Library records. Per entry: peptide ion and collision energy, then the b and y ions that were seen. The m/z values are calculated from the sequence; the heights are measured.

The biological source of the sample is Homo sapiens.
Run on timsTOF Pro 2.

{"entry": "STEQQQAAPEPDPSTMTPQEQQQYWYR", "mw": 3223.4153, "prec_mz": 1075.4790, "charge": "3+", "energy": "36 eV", "peakList": [[338.182, 34, "y2"], [446.188, 5, "b4"], [524.262, 34, "y3"], [574.247, 20, "b5"], [687.325, 41, "y4"], [702.305, 13, "b6"], [713.331, 37, "y10^2+"], [763.855, 50, "y11^2+"], [773.342, 27, "b7"], [815.383, 12, "y5"], [829.375, 28, "y12^2+"], [844.380, 100, "b8"], [879.899, 29, "y13^2+"], [941.432, 22, "b9"], [943.442, 26, "y6"], [971.941, 16, "y15^2+"], [1070.475, 29, "b10"], [1071.501, 31, "y7"], [1077.981, 56, "y17^2+"], [1142.502, 32, "y18^2+"], [1191.029, 29, "y19^2+"], [1200.543, 21, "y8"], [1226.547, 26, "y20^2+"], [1262.066, 13, "y21^2+"], [1282.555, 13, "b12"], [1326.095, 24, "y22^2+"], [1390.125, 23, "y23^2+"], [1425.655, 12, "y10"], [1526.702, 17, "y11"], [1567.687, 45, "b15"], [1698.728, 5, "b16"]]}

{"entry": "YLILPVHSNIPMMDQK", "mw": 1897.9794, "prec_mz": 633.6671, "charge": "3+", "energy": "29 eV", "peakList": [[277.155, 22, "b2"], [375.170, 13, "y6^2+"], [390.198, 24, "y3"], [390.239, 42, "b3"], [503.323, 17, "b4"], [521.239, 14, "y4"], [575.835, 28, "b10^2+"], [600.376, 15, "b5"], [600.779, 26, "y10^2+"], [652.279, 15, "y5"], [698.839, 100, "y12^2+"], [749.332, 37, "y6"], [755.381, 80, "y13^2+"], [755.401, 21, "b13^2+"], [811.923, 81, "y14^2+"], [812.915, 21, "b14^2+"], [862.416, 13, "y7"], [868.465, 25, "y15^2+"], [976.459, 13, "y8"], [1037.578, 6, "b9"], [1063.491, 11, "y9"], [1150.662, 3, "b10"], [1200.550, 7, "y10"], [1378.755, 13, "b12"], [1396.671, 9, "y12"]]}

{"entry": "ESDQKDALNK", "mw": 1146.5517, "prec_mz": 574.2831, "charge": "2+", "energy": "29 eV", "peakList": [[261.156, 79, "y2"], [445.277, 100, "y4"], [560.304, 58, "y5"], [703.289, 98, "b6"], [774.326, 56, "b7"], [816.457, 36, "y7"], [887.411, 32, "b8"], [931.484, 75, "y8"], [1001.453, 49, "b9"]]}

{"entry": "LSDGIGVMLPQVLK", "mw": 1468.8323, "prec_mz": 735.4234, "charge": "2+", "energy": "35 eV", "peakList": [[201.123, 25, "b2"], [316.150, 22, "b3"], [359.265, 36, "y3"], [373.172, 39, "b4"], [486.256, 35, "b5"], [543.277, 21, "b6"], [584.377, 58, "y5"], [642.346, 35, "b7"], [697.461, 30, "y6"], [773.386, 10, "b8"], [828.501, 73, "y7"], [886.470, 18, "b9"], [927.570, 43, "y8"], [983.523, 9, "b10"], [984.591, 100, "y9"], [1097.675, 13, "y10"], [1111.582, 7, "b11"], [1154.697, 25, "y11"], [1210.650, 14, "b12"], [1269.724, 16, "y12"], [1323.734, 3, "b13"], [1356.755, 4, "y13"]]}

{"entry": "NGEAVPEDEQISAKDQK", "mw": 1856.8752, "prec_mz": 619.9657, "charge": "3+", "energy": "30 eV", "peakList": [[275.171, 3, "y2"], [301.114, 21, "b3"], [372.151, 9, "b4"], [390.198, 8, "y3"], [459.256, 6, "y8^2+"], [471.220, 7, "b5"], [518.293, 8, "y4"], [523.777, 6, "y9^2+"], [581.291, 11, "y10^2+"], [589.330, 5, "y5"], [645.812, 11, "y11^2+"], [676.362, 6, "y6"], [694.339, 100, "y12^2+"], [734.849, 8, "b14^2+"], [743.873, 13, "y13^2+"], [779.391, 21, "y14^2+"], [789.446, 8, "y7"], [843.913, 7, "y15^2+"], [872.423, 8, "y16^2+"], [917.505, 5, "y8"], [1046.548, 5, "y9"], [1069.443, 7, "b10"], [1387.670, 5, "y12"]]}

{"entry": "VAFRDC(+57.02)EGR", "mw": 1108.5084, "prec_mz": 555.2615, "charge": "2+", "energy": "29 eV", "peakList": [[232.140, 100, "y2"], [361.183, 93, "y3"], [474.282, 45, "b4"], [521.214, 58, "y4"], [589.309, 77, "b5"], [636.241, 50, "y5"], [749.340, 39, "b6"], [792.342, 33, "y6"], [878.383, 39, "b7"], [935.404, 29, "b8"], [1010.447, 24, "y8"]]}

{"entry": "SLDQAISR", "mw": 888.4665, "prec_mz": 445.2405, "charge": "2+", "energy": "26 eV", "peakList": [[262.151, 13, "y2"], [316.150, 13, "b3"], [375.235, 15, "y3"], [444.209, 11, "b4"], [446.272, 50, "y4"], [515.246, 4, "b5"], [574.331, 36, "y5"], [628.330, 9, "b6"], [689.358, 100, "y6"], [802.442, 7, "y7"]]}

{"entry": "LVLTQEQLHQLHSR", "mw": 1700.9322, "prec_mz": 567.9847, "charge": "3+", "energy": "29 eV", "peakList": [[213.160, 8, "b2"], [262.151, 5, "y2"], [326.244, 4, "b3"], [389.209, 7, "y6^2+"], [399.210, 9, "y3"], [427.292, 4, "b4"], [509.781, 9, "y8^2+"], [512.294, 4, "y4"], [574.302, 14, "y9^2+"], [638.331, 12, "y10^2+"], [640.353, 7, "y5"], [688.855, 26, "y11^2+"], [745.397, 100, "y12^2+"], [764.418, 7, "b13^2+"], [777.411, 11, "y6"], [794.931, 18, "y13^2+"], [812.451, 2, "b7"], [890.495, 4, "y7"], [1018.554, 2, "y8"], [1147.597, 6, "y9"], [1275.655, 2, "y10"]]}

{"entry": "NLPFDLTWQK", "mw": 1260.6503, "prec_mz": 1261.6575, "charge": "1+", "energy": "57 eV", "peakList": [[461.251, 69, "y3"], [562.298, 82, "y4"], [587.282, 95, "b5"], [675.382, 50, "y5"], [700.366, 60, "b6"], [790.409, 64, "y6"], [801.414, 100, "b7"], [937.478, 43, "y7"], [987.493, 100, "b8"], [1034.531, 48, "y8"], [1115.552, 62, "b9"]]}

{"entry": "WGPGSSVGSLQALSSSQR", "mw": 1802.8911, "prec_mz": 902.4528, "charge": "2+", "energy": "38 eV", "peakList": [[244.108, 47, "b2"], [341.161, 29, "b3"], [390.210, 30, "y3"], [398.182, 27, "b4"], [477.242, 79, "y4"], [485.214, 34, "b5"], [564.274, 50, "y5"], [572.246, 33, "b6"], [671.315, 100, "b7"], [677.358, 69, "y6"], [728.336, 32, "b8"], [748.395, 57, "y7"], [815.368, 47, "b9"], [876.453, 67, "y8"], [928.452, 43, "b10"], [989.537, 57, "y9"], [1056.511, 31, "b11"], [1076.569, 18, "y10"], [1127.548, 26, "b12"], [1133.591, 81, "y11"], [1232.659, 41, "y12"], [1240.632, 30, "b13"], [1319.691, 6, "y13"], [1327.664, 43, "b14"]]}

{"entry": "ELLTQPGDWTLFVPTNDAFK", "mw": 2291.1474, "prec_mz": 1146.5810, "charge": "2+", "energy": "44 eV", "peakList": [[356.218, 47, "b3"], [585.324, 55, "b5"], [594.288, 52, "y5"], [682.377, 47, "b6"], [695.336, 7, "y6"], [792.389, 100, "y7"], [854.425, 54, "b8"], [891.457, 25, "y8"], [1038.526, 18, "y9"], [1040.505, 30, "b9"], [1141.552, 39, "b10"], [1401.705, 39, "b12"], [1438.737, 16, "y12"], [1500.773, 9, "b13"], [1553.763, 17, "y13"]]}

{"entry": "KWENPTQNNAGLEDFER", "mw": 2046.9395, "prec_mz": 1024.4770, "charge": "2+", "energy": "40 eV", "peakList": [[756.367, 65, "b6"], [865.405, 52, "y7"], [884.426, 100, "b7"], [936.442, 48, "y8"], [1050.485, 67, "y9"], [1292.587, 41, "y11"], [1604.730, 74, "y14"]]}